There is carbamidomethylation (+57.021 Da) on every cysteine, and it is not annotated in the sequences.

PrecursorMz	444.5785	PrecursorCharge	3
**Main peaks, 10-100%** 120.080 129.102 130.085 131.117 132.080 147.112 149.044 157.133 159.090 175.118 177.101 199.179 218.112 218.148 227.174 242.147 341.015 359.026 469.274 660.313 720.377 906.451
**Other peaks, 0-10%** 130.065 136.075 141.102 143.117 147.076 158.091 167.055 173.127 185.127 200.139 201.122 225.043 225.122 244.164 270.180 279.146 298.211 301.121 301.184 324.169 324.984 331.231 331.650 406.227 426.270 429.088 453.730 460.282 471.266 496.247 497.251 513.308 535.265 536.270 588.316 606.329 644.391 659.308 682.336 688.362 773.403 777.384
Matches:
  LQALWNHPAGPK	0.50
  LQAIWNHPAGPK	0.50
I/L variants: identical fragment masses.
Peaks accounted for (first sequence):
129.102 y1-H2O
130.085 y1-NH3
147.112 y1
159.090 W immonium
225.122 b2-NH3
242.147 b2
244.164 y2
301.184 y3
426.270 b4
453.730 y8²⁺
469.274 y5
536.270 b10-NH3²⁺
606.329 y6
720.377 y7
906.451 y8

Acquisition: The material is from Arabidopsis thaliana. The study looks for proteins that interact with QQS during Arabidopsis pollen development. Anther proteins from wild type and from plants overexpressing tagged QQS (35S:QQS-Flag or 35S:QQS-GFP) at flower stages 12-15 were immunoprecipitated with anti-Flag or GFP-Trap beads and analysed by mass spectrometry. Sample conditions: material: anthers; time: flower stage 12-15; extract: immunoprecipitate. Peptides were produced with trypsin as the protease. Instrument: LTQ; fragmentation: HCD.